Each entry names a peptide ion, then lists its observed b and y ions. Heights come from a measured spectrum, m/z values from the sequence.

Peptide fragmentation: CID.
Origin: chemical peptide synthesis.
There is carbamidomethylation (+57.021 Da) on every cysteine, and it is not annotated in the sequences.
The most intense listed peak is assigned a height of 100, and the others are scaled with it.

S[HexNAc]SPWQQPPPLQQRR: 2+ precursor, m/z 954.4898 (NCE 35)
447.767	3	y7++
459.279	2	y3+
496.293	17	y8++
560.323	5	y9++
587.337	6	y4+
624.352	7	y10++
661.283	8	b4+
700.421	3	y5+
717.392	7	y11++
765.918	61	y12++
789.341	4	b5+
797.474	7	y6+
809.434	17	y13++
867.434	3	b13++
894.527	100	y7+
917.400	4	b6+
991.580	55	y8+
1111.505	1	b8+
1119.638	10	y9+
1247.697	4	y10+
1321.642	3	b10+
1433.776	1	y11+
1530.829	9	y12+
1733.861	23	b13+

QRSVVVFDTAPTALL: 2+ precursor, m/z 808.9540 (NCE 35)
245.186	2	y2+
285.167	1	b2+
316.223	1	y3+
417.271	2	y4+
471.267	4	b4+
514.324	65	y5+
516.777	2	b9++
552.296	3	b10++
570.336	19	b5+
585.361	12	y6+
600.822	3	b11++
651.346	7	b12++
669.404	69	b6+
686.408	11	y7+
686.865	41	b13++
743.407	68	b14++
744.925	3	y14++
816.473	15	b7+
931.500	18	b8+
948.504	23	y9+
1032.547	15	b9+
1047.572	10	y10+
1103.584	100	b10+
1146.641	4	y11+
1301.685	3	b12+
1332.741	1	y13+
1372.722	5	b13+

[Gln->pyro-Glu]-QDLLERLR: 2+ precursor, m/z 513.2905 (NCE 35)
175.119	13	y1+
227.066	3	b2+
287.177	2	y4++
288.203	12	y2+
340.150	6	b3+
343.719	6	y5++
400.261	100	y6++
426.235	3	b7++
444.304	8	y3+
453.234	6	b4+
457.775	2	y7++
573.347	4	y4+
582.277	1	b5+
686.431	1	y5+
738.378	14	b6+
851.462	13	b7+

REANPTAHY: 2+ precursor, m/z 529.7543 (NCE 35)
319.140	36	y2+
390.177	7	y3+
439.217	74	b8++
471.231	12	b4+
568.284	1	b5+
588.278	7	y5+
669.331	12	b6+
740.369	100	b7+
877.427	3	b8+

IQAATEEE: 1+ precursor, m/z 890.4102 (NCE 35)
277.103	2	y2+
313.187	3	b3+
384.224	10	b4+
406.146	1	y3+
485.272	12	b5+
507.193	15	y4+
578.230	37	y5+
614.314	65	b6+
649.268	65	y6+
743.357	100	b7+
777.326	8	y7+

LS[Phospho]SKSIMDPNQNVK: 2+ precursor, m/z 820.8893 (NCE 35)
246.181	1	y2+
360.224	2	y3+
488.283	1	y4+
496.217	2	b4+
583.249	2	b5+
602.326	2	y5+
637.332	3	y11++
680.848	19	y12++
696.333	3	b6+
698.302	1	b12++
699.378	100	y6+
747.837	3	b13++
764.347	4	y13++
942.400	21	b8+
945.446	12	y8+
1058.530	4	y9+
1145.562	9	y10+

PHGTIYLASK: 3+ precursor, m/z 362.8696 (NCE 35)
147.113	2	y1+
197.098	3	b4++
209.637	34	y4++
234.145	9	y2+
235.119	3	b2+
253.640	12	b5++
291.168	91	y5++
292.140	2	b3+
305.182	85	y3+
335.171	100	b6++
347.710	7	y6++
391.713	46	b7++
393.188	13	b4+
398.234	1	y7++
418.266	91	y4+
427.232	14	b8++
470.748	2	b9++
506.272	50	b5+
581.329	40	y5+
669.336	32	b6+

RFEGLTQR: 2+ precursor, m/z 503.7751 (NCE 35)
175.119	46	y1+
245.624	6	b4++
259.158	14	y4++
287.669	3	y5++
303.178	8	y2+
304.177	14	b2+
352.190	9	y6++
352.690	7	b6++
404.225	8	y3+
416.719	2	b7++
425.725	1	y7++
433.219	66	b3+
490.241	14	b4+
517.309	4	y4+
574.331	100	y5+
603.325	62	b5+
703.373	35	y6+
704.373	50	b6+
832.431	57	b7+
850.442	71	y7+

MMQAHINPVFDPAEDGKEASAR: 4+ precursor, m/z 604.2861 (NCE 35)
263.088	5	b2+
377.519	5	y11+++
391.147	3	b3+
404.225	1	y4+
413.689	11	b7++
462.184	41	b4+
464.885	4	y13+++
497.907	60	y14+++
511.749	24	b9++
530.258	41	y15+++
533.268	4	y5+
565.775	65	y11++
568.273	7	y16+++
585.283	7	b10++
623.289	23	y12++
642.797	5	b11++
651.654	4	y18+++
675.333	21	y19+++
696.823	100	y13++
712.327	41	b6+
718.384	100	y7+
746.357	7	y14++
747.342	1	b21+++
761.699	84	y21+++
794.884	27	y15++
826.370	19	b7+
833.411	1	y8+
851.905	5	y16++
908.447	3	y17++
1022.491	4	b9+

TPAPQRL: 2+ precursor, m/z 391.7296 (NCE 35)
199.108	29	b2+
257.161	24	y4++
270.145	40	b3+
288.203	2	y2+
292.679	52	y5++
326.182	6	b6++
341.206	78	y6++
416.262	7	y3+
513.314	100	y4+
584.352	52	y5+
681.404	4	y6+

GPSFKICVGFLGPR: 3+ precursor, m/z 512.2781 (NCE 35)
155.081	7	b2+
175.119	3	y1+
221.642	2	y4++
242.114	2	b3+
272.172	7	y2+
295.176	7	y5++
323.687	3	y6++
329.193	100	y3+
373.221	9	y7++
389.182	5	b4+
395.699	4	b7++
442.277	49	y4+
445.234	14	b8++
453.237	6	y8++
473.744	11	b9++
517.277	18	b5+
547.279	22	b10++
573.826	12	y10++
589.346	29	y5+
603.821	43	b11++
630.361	8	b6+
632.331	4	b12++
646.367	44	y6+
647.360	45	y11++
690.876	88	y12++
745.436	8	y7+
790.392	6	b7+
889.460	7	b8+
905.466	1	y8+
946.482	5	b9+
1093.550	4	b10+

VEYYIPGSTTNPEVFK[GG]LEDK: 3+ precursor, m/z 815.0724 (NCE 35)
392.182	5	b3+
555.245	7	b4+
609.822	1	y9++
668.329	21	b5+
717.367	1	y11++
765.382	1	b6+
767.891	1	y12++
839.918	3	y14++
888.444	100	y15++
944.986	19	y16++
1026.518	5	y17++
1027.017	12	b17++
1108.050	11	y18++
1218.636	2	y9+

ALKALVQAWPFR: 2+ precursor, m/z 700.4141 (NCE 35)
313.223	8	b3+
322.187	3	y2+
384.261	29	b4+
402.711	5	y6++
419.240	100	y3+
452.245	2	y7++
497.345	36	b5+
596.413	51	b6+
605.319	86	y4+
608.353	81	y10++
613.358	3	b11++
664.896	6	y11++
676.357	43	y5+
724.472	17	b7+
795.509	44	b8+
804.415	78	y6+
903.484	73	y7+
981.588	65	b9+
1016.568	54	y8+
1078.641	2	b10+
1087.605	66	y9+
1215.700	4	y10+
1225.709	5	b11+

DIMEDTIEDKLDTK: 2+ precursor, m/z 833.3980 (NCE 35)
248.160	10	y2+
360.159	4	b3+
363.187	10	y3+
476.271	9	y4+
481.264	3	y8++
489.201	8	b4+
589.301	8	y10++
595.766	3	b10++
604.366	36	y5+
652.308	3	b11++
653.822	6	y11++
705.276	18	b6+
709.821	4	b12++
719.393	100	y6+
760.345	4	b13++
775.885	27	y13++
818.360	13	b7+
848.436	26	y7+
947.403	10	b8+
961.520	18	y8+
1062.430	38	b9+
1177.595	23	y10+
1190.525	12	b10+
1303.609	13	b11+
1306.637	19	y11+
1418.635	52	b12+
1437.678	9	y12+
1519.683	6	b13+